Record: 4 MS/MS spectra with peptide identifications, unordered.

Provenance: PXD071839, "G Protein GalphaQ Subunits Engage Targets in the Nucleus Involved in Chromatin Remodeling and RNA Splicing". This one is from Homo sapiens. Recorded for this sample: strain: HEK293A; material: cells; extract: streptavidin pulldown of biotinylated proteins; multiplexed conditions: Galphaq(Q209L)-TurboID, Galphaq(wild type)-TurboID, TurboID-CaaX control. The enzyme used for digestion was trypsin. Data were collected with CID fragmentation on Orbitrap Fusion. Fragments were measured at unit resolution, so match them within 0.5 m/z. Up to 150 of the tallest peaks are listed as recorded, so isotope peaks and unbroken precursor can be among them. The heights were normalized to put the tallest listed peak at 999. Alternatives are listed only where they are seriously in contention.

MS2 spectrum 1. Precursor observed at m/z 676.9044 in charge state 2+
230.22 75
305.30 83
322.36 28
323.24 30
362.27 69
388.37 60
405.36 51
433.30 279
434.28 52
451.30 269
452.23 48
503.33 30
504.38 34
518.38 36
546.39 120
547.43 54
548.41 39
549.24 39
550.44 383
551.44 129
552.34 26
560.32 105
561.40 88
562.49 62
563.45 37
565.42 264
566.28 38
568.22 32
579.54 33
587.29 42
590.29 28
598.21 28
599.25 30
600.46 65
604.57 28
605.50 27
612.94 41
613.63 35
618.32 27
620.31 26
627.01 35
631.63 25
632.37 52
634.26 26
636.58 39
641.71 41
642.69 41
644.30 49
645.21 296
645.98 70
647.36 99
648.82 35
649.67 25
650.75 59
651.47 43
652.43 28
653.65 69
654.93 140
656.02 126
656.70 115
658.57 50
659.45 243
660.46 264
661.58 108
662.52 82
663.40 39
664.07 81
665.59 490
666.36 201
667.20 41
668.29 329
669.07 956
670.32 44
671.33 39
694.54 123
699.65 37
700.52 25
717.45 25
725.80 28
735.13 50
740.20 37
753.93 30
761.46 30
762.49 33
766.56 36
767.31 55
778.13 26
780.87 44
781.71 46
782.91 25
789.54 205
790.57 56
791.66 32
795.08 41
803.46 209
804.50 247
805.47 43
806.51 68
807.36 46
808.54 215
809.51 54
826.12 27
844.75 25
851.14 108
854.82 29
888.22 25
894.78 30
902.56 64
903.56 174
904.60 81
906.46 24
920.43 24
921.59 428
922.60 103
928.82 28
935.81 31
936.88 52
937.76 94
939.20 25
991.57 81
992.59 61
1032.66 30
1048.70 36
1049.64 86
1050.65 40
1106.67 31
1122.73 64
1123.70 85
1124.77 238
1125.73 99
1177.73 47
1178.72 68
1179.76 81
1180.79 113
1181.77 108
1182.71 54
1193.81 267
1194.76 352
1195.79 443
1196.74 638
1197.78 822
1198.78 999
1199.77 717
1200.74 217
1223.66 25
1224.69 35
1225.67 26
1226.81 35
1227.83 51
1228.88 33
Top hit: (tmtpro)-GPQTDVK(tmtpro)
Estimated confidence: 0.90
PTMs: a TMTpro tag on the N-terminus and a TMTpro tag on K7
Assigned peaks: 362.27 b1, 433.30 y1-H2O, 451.30 y1, 452.23 y1 M+1, 550.44 y2, 551.44 y2 M+1, 587.29 b3, 647.36 y3-H2O, 665.59 y3, 668.29 parent-H2O^2, 766.56 y4, 803.46 b5, 902.56 b6, 991.57 y6, 992.59 y6 M+1

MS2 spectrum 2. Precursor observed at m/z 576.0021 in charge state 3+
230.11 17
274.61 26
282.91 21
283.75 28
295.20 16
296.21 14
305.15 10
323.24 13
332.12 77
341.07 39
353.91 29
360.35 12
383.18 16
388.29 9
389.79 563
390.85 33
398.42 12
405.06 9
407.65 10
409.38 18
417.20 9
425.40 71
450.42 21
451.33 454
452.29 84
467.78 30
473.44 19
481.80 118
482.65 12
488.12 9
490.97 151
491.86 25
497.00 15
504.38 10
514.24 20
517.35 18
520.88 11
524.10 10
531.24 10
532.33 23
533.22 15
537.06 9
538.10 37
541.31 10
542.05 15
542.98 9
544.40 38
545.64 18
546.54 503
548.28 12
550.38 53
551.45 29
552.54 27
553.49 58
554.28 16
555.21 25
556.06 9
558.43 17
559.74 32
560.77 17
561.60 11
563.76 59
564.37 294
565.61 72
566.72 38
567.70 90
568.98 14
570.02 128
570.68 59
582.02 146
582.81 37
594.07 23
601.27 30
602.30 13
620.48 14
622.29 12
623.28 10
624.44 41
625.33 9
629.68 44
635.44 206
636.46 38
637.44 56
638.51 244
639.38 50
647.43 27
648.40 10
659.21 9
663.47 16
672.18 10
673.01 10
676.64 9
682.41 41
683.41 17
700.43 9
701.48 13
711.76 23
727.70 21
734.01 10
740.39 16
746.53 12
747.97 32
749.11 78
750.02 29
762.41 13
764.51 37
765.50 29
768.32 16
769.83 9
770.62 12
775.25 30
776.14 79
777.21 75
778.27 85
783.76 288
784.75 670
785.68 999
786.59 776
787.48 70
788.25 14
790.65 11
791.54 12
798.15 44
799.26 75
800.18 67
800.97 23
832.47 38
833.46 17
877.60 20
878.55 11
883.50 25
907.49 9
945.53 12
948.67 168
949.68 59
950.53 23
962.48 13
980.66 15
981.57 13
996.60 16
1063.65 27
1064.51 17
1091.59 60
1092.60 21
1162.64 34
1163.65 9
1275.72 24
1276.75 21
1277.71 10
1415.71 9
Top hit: (tmtpro)-SRDDALEAIK(tmtpro)
Estimated confidence: 0.99
PTMs: a TMTpro tag on the N-terminus and a TMTpro tag on K10
Assigned peaks: 389.79 b4^2, 425.40 b5^2, 451.33 y1, 452.29 y1 M+1, 481.80 b6^2, 532.33 y7^2, 546.54 b7^2, 564.37 y2, 570.02 parent-H2O^3, 582.02 b8^2, 635.44 y3, 636.46 y3 M+1, 638.51 b9^2, 764.51 y4, 778.27 b4, 877.60 y5, 878.55 y5 M+1, 948.67 y6, 949.68 y6 M+1, 1063.65 y7, 1064.51 y7 M+1, 1091.59 b7, 1092.60 b7 M+1, 1162.64 b8, 1163.65 b8 M+1, 1275.72 b9, 1276.75 b9 M+1

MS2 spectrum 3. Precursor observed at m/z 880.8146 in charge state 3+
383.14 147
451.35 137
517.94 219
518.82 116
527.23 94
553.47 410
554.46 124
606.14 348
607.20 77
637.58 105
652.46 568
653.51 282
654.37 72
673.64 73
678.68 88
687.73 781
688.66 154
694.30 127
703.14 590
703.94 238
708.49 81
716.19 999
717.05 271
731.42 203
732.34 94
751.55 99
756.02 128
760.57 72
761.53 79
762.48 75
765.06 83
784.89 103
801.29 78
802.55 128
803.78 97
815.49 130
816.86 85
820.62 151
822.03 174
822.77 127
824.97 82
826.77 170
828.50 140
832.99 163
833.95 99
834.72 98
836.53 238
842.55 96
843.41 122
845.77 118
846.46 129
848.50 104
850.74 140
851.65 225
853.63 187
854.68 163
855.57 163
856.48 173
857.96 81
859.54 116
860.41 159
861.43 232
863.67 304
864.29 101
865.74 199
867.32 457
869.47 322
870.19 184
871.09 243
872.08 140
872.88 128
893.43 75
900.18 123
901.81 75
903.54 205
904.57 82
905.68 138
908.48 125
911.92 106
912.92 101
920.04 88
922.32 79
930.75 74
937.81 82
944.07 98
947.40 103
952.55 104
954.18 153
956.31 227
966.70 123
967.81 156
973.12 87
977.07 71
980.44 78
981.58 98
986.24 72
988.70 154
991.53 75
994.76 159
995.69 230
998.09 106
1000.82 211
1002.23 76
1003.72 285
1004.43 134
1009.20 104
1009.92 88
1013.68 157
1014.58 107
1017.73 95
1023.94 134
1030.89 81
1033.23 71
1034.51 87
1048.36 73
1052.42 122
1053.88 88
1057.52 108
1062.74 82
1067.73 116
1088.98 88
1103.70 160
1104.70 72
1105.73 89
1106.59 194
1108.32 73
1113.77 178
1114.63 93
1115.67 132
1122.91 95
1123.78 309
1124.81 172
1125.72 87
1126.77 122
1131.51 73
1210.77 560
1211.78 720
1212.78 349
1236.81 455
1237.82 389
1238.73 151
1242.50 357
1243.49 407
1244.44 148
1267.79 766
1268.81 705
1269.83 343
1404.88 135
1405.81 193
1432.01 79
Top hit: (tmtpro)-TFVPAMTAIHGPPITAPVVC(cam)TR
Estimated confidence: 0.99
PTMs: a TMTpro tag on the N-terminus and carbamidomethylation on C20
Assigned peaks: 553.47 b2, 554.46 b2 M+1, 606.14 y11^2, 652.46 b3, 653.51 b3 M+1, 687.73 b10^2, 703.14 y13^2, 716.19 b11^2, 731.42 y6, 732.34 y6 M+1, 802.55 y7, 820.62 b5, 845.77 y16^2, 869.47 b14^2, 903.54 y8, 904.57 y8 M+1, 986.24 y19-H2O^2, 1004.43 b17^2, 1053.88 b18^2, 1105.73 b8-H2O, 1113.77 y10, 1114.63 y10 M+1, 1123.78 b8, 1124.81 b8 M+1, 1210.77 y11, 1236.81 b9, 1237.82 b9 M+1, 1267.79 y12, 1268.81 y12 M+1, 1404.88 y13

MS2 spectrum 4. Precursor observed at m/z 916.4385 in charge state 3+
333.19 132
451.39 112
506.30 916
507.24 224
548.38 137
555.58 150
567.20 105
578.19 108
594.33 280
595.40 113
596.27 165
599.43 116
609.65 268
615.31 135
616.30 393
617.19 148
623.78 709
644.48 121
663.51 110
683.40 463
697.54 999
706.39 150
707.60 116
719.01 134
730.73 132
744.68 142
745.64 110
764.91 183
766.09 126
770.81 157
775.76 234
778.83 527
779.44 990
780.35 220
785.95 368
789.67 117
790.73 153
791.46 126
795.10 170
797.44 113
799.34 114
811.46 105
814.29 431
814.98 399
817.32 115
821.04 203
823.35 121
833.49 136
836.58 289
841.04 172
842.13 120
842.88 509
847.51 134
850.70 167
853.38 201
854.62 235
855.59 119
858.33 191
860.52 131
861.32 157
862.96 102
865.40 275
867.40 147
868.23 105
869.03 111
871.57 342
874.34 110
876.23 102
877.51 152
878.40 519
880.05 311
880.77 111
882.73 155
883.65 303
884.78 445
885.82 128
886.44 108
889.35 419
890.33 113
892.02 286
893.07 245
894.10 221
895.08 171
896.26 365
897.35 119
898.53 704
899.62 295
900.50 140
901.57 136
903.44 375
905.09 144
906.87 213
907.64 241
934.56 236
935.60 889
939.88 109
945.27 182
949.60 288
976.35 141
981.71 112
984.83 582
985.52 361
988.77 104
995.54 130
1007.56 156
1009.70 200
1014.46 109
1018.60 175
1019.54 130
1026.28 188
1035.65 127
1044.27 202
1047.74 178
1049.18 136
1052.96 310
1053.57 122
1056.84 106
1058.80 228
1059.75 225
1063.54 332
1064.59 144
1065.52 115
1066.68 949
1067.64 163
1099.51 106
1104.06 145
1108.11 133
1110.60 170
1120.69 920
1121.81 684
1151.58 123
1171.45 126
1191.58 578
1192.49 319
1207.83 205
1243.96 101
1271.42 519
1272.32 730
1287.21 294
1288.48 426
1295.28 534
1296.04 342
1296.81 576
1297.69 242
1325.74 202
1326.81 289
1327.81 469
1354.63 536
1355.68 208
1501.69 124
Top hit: (tmtpro)-TREEEC(cam)HFYAGGQVYPGEASR
Estimated confidence: 0.99
PTMs: a TMTpro tag on the N-terminus and carbamidomethylation on C6
Assigned peaks: 333.19 y3, 596.27 y12^2, 616.30 y6, 617.19 y6 M+1, 623.78 b7^2, 697.54 b8^2, 778.83 b9^2, 779.44 y7, 780.35 y7 M+1, 814.29 b10^2, 842.88 b11^2, 871.57 b12^2, 878.40 y8, 935.60 b13^2, 949.60 b5, 984.83 b14^2, 1063.54 y10, 1064.59 y10 M+1, 1066.68 b15^2, 1120.69 y11, 1121.81 y11 M+1, 1171.45 y20^2, 1191.58 y12, 1192.49 y12 M+1, 1287.21 b20^2, 1354.63 y13, 1355.68 y13 M+1, 1501.69 y14